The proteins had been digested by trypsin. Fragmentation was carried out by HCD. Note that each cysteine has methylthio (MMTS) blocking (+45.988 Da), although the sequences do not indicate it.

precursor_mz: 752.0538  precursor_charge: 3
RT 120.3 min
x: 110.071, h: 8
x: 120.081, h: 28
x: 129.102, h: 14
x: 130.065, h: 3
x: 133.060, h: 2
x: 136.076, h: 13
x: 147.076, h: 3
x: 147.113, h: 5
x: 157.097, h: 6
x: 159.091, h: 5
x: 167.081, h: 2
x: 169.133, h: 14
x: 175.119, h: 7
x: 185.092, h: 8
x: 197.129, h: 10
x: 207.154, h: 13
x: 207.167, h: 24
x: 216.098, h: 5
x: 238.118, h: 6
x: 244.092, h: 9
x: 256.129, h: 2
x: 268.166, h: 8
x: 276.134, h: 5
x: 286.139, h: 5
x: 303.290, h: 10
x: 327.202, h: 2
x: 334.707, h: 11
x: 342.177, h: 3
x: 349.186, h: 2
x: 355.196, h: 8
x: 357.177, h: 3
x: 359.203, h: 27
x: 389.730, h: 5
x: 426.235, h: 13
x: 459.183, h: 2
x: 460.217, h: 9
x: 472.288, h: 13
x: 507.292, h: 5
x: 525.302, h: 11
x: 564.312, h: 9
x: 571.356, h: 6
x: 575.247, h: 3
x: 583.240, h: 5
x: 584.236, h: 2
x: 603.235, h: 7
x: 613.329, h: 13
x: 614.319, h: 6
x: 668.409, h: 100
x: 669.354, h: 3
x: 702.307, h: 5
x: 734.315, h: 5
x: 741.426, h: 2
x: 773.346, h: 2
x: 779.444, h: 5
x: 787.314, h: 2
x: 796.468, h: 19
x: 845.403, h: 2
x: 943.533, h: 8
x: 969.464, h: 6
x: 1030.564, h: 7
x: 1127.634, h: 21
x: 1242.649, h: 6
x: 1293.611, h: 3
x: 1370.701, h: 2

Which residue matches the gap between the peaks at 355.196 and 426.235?
For a gap of 71.039, the match is alanine (A), with residue mass 71.037.

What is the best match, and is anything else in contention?
1. ASPVAVGSSGAGADPSFQPVLPSR: 99%

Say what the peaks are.
175.119: y1
359.203: y3
472.288: y4
571.356: y5
668.409: y6
334.707: y6²⁺
796.468: y7
943.533: y8
1030.564: y9
564.312: y10²⁺
1242.649: y11
1370.701: y13
256.129: b3
355.196: b4
426.235: b5
525.302: b6
669.354: b8
342.177: y3-NH3
779.444: y7-NH3
389.730: y7-H2O²⁺
238.118: b3-H2O
507.292: b6-H2O
1293.611: b16-H2O
327.202: a4
129.102: int(VG-CO)
157.097: int(VG)
167.081: int(SP-H2O)
169.133: int(PV-CO)
185.092: int(SP)
197.129: int(PV)
216.098: int(SGA)
244.092: int(GAD)
268.166: int(PVA)
276.134: int(FQ)
460.217: int(PSFQ)
120.081: imm(F)

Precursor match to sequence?
The calculated m/z equals 752.0536; accordingly, the error equals +0.3 ppm.

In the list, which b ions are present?
b3, b4, b5, b6 and b8.

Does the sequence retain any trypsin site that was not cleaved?
No.

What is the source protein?
Transcription factor Gibbin (Ahdc1, Q6PAL7), residues 891 to 914.